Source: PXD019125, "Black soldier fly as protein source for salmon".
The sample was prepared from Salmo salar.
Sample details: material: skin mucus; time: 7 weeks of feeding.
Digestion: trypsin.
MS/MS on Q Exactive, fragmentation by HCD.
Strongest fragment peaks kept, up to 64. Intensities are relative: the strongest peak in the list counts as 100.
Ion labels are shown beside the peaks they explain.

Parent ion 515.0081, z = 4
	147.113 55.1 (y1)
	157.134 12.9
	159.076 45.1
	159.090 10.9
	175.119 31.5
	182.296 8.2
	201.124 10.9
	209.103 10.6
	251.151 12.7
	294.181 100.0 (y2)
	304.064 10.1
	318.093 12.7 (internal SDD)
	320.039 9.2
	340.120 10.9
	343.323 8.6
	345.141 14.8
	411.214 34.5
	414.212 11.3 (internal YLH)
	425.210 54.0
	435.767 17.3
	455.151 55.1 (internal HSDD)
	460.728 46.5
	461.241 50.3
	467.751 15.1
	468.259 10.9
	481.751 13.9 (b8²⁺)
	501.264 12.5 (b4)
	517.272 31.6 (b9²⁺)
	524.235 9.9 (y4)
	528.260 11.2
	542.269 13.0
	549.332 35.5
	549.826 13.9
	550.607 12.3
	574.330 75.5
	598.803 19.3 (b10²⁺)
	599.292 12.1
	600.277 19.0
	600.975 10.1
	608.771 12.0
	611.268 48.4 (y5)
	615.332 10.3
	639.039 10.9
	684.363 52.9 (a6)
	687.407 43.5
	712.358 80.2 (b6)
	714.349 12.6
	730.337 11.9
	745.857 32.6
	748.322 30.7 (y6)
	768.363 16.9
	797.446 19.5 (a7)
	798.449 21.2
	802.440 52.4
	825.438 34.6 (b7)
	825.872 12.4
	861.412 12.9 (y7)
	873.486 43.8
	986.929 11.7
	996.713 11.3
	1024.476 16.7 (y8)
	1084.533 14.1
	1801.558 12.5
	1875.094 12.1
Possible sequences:
1. LC[Carbamidomethyl]ARPNLHAYLHSDDFK [very high]
Calculated monoisotopic mass: 2055.9949 Da
Error: +4.1 ppm
Explained intensity: 39%
Bond coverage: 11 of 16
Protein match: Glutathione S-transferase (GSTP1, B5XDI5)
Precursor neutral mass: 2056.003 Da